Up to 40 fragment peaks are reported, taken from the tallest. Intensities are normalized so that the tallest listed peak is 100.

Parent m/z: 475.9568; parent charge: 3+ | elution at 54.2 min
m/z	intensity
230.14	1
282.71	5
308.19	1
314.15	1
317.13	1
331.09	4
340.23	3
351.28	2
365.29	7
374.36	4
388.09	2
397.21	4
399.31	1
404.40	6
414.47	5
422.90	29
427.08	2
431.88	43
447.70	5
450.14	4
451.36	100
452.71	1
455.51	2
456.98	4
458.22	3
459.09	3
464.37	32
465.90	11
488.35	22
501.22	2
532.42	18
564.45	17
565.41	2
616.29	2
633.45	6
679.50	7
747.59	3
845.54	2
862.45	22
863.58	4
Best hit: [+304.2071]-VQTNDLK[+304.2071] (99%)
Formula: C50[13C]14H110N12[15N]4O19
Theoretical neutral mass: 1424.8484 Da
Intensity explained: 75%
Order not shown by the fragments: none
Labelled peaks: 451.36: y1; 564.45: y2; 679.50: y3; 340.23: y3^2; 397.21: y4^2; 404.40: b1; 532.42: b2; 633.45: b3; 747.59: b4; 374.36: b4^2; 862.45: b5; 431.88: b5^2; 488.35: b6^2; 365.29: b4-H2O^2; 422.90: b5-H2O^2; 565.41: y2 13C; 863.58: b5 13C

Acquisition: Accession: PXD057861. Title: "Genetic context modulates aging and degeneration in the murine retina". Sample from Mus musculus. Conditions of this sample: material: retina; mixed conditions: nine mouse strains at 4, 12 and 18 months, both sexes, plus pooled carrier channel. Digestion of the proteins employed trypsin. The measurements used Orbitrap Eclipse as the mass spectrometer and CID for fragmentation. Low-resolution MS/MS; allow 0.5 m/z on fragment masses.